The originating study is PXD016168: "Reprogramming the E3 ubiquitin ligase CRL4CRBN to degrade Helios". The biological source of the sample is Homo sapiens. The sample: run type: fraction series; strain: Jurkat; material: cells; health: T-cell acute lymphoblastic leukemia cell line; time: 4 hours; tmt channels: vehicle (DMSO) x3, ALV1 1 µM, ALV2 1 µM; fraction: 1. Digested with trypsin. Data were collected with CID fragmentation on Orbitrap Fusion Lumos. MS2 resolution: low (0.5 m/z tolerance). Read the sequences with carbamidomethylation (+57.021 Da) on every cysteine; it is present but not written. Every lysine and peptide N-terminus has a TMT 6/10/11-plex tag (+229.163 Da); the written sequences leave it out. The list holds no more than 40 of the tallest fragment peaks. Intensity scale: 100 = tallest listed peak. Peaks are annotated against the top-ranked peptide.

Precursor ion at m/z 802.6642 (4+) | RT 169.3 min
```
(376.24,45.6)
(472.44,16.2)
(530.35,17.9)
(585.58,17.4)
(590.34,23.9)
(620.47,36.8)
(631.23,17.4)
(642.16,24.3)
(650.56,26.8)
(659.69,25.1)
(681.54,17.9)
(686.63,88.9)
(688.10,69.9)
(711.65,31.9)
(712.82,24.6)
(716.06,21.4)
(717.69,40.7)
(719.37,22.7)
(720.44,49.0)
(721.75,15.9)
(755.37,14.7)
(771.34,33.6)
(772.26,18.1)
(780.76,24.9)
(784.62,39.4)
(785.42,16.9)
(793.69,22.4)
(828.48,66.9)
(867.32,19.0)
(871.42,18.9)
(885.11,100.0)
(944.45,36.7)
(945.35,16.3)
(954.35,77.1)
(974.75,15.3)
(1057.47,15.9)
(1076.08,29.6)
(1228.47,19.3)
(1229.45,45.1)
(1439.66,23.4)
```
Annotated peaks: [(472.44, "y4"), (784.62, "y7"), (944.45, "y8"), (1057.47, "y9"), (1439.66, "y13"), (720.44, "y13²⁺"), (681.54, "b4"), (721.75, "b11²⁺"), (771.34, "b12²⁺"), (828.48, "b13²⁺"), (885.11, "b14²⁺"), (1076.08, "b18²⁺"), (945.35, "y8 13C")]
Peptide: ADHQPLTEASYVNLPTIALCNT[Dehydrated]DSPLR [0.20]; or ADHQPLTEASYVNLPTIALCNTD[Dehydrated]SPLR [0.15]
The fragments leave the site open.